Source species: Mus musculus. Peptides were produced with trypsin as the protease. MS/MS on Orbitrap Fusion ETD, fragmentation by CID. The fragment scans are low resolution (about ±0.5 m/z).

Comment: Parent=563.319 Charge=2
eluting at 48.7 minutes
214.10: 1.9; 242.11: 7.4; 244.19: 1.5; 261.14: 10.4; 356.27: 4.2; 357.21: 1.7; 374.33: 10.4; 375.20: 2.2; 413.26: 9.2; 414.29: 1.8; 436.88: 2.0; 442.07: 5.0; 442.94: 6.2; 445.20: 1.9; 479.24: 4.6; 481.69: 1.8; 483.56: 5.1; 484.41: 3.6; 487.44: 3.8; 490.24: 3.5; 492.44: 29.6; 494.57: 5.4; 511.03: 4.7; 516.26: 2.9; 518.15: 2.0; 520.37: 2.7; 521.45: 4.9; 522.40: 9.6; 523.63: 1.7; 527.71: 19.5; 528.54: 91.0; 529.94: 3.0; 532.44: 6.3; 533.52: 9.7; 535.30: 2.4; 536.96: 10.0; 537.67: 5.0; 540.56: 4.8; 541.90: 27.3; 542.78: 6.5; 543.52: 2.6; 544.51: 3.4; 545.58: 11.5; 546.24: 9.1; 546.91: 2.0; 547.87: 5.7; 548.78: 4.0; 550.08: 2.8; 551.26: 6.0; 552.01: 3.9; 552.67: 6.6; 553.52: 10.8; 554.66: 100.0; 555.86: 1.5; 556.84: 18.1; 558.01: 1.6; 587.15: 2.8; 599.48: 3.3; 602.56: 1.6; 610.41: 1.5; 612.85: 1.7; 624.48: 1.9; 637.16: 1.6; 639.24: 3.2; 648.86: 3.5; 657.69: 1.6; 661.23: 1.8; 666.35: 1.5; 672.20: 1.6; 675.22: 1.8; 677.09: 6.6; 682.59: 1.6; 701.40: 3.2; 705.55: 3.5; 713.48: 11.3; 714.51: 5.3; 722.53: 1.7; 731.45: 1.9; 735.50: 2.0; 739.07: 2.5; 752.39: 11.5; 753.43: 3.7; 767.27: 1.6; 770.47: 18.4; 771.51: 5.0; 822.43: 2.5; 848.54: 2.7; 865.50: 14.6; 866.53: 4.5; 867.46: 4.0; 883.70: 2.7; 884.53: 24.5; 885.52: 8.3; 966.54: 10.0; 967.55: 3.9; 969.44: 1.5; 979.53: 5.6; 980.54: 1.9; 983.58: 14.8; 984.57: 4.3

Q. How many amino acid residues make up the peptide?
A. 10 residues long.

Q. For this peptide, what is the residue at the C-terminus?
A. K = lysine.

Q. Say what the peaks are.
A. y2 (261.14), y3 (374.33), y4 (487.44), y6 (713.48), y7 (770.47), y8 (884.53), y9 (983.58), y9^2 (492.44), b2 (242.11), b4 (413.26), b7 (752.39), b8 (865.50), b9 (979.53), y9-NH3 (966.54), b8-NH3 (848.54), parent-H2O^2 (554.66), y3 13C (375.20), b4 13C (414.29), y6 13C (714.51), y7 13C (771.51), y8 13C (885.52), y9-NH3 13C (967.55), b9 13C (980.54), y9 13C (984.57)

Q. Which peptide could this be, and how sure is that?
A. [+43.0058]-VVNGPEILNK
Reliability: 85%

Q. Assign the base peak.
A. Assignment for m/z 554.66: parent-H2O^2, i.e. the whole peptide after loss of water.

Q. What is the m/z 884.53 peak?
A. m/z 884.53: y8, the last 8 residues (NGPEILNK), charge 1+.

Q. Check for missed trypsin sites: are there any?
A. No missed cleavages.